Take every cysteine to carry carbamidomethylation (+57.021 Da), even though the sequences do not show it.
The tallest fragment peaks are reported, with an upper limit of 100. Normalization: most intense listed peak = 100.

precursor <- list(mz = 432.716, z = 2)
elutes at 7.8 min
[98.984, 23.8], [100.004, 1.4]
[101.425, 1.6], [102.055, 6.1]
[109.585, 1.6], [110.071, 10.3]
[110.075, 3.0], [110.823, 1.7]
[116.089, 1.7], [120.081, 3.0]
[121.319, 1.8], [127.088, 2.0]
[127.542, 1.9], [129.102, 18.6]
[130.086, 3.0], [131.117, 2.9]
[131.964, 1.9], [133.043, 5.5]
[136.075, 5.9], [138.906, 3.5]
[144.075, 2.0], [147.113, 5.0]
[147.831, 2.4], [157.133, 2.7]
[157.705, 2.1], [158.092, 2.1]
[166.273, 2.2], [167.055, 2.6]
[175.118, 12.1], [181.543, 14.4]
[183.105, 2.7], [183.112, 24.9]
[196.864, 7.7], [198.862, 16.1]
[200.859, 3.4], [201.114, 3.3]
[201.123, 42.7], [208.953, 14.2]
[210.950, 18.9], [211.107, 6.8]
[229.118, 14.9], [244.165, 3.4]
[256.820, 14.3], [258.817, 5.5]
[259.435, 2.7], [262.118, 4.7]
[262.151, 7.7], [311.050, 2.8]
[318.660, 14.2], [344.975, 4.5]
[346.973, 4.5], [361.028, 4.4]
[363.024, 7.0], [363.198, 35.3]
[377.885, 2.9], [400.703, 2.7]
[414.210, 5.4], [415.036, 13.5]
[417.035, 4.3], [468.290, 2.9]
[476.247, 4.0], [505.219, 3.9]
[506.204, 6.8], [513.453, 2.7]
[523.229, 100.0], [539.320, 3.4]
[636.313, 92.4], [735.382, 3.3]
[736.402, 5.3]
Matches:
- EVICTSR, 99%
Modifications: only the fixed ones; Explained intensity: 54%; Bond coverage: 6 of 6; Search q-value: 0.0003; From protein: U6 snRNA-associated Sm-like protein LSm4 (LSM4, Q9Y4Z0); Residues: 42-48; Taxon: Homo sapiens; Precursor neutral mass: 863.417 Da
Fragment annotation: a1 (102.055), Imm-C(cam) (133.043), y1-NH3 (158.092), y1 (175.118), a2 (201.123), b2-H2O (211.107), b2 (229.118), y4++ (262.118), y2 (262.151), y5++ (318.660), y3 (363.198), y4-H2O (505.219), y4-NH3 (506.204), y4 (523.229), y5 (636.313), y6 (735.382)

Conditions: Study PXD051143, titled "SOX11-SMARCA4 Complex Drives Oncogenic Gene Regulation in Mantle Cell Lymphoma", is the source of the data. Species sampled: Homo sapiens. Experimental condition: strain: JVM2; material: nuclear protein extract; genotype: BioID2 only (control); treatment: doxycycline 0.1 ug/mL and biotin 50 uM; time: 24 h; extract: streptavidin pull-down of biotinylated proteins. Proteins were proteolysed with trypsin. Instrument and fragmentation method: Orbitrap Fusion Lumos, HCD.